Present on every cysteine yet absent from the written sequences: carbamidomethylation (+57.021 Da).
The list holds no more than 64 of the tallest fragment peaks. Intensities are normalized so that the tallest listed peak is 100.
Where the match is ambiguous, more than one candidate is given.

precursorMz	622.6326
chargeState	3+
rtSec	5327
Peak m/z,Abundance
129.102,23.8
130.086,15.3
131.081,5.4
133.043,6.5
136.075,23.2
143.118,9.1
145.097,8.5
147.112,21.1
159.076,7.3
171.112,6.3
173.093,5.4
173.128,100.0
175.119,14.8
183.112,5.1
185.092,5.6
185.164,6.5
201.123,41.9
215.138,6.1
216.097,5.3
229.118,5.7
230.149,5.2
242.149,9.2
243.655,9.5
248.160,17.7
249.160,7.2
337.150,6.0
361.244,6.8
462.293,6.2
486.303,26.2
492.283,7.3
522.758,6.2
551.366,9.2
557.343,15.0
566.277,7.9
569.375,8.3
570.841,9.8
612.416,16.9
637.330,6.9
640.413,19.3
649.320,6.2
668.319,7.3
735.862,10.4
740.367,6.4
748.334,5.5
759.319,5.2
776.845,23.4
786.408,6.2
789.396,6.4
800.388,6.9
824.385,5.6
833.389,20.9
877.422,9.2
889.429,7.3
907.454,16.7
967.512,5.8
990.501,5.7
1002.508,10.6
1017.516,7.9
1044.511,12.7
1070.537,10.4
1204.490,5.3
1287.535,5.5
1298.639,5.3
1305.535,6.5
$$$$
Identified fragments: 147.112 y1; 248.160 y2; 361.244 y3; 462.293 y4; 907.454 y8; 1044.511 y9; 522.758 y9²⁺; 668.319 y12²⁺; 748.334 y13²⁺; 776.845 y14²⁺; 833.389 y15²⁺; 201.123 b2; 129.102 y1-H2O; 130.086 y1-NH3; 230.149 y2-H2O; 824.385 y15-H2O²⁺; 183.112 b2-H2O; 173.128 a2; 143.118 internal-IG-CO; 171.112 internal-IG; 215.138 internal-LT; 133.043 Imm-C(cam)
Suggested sequence: TVIGCSGFHGDCLTLTK (very high)
Molecular formula: C79H128N22O26S2; Monoisotopic mass: 1864.8812 Da; Intensity explained: 50%; Bonds covered: 10 of 16; Protein's organism: Mus musculus; Stretches of unproven order: T1-V2, S6-F8, G10-L13

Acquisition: The origin of the sample is Mus musculus. The sample: genotype: wild type. The proteins were cleaved with trypsin. Instrument = Q Exactive Plus; fragmentation = HCD.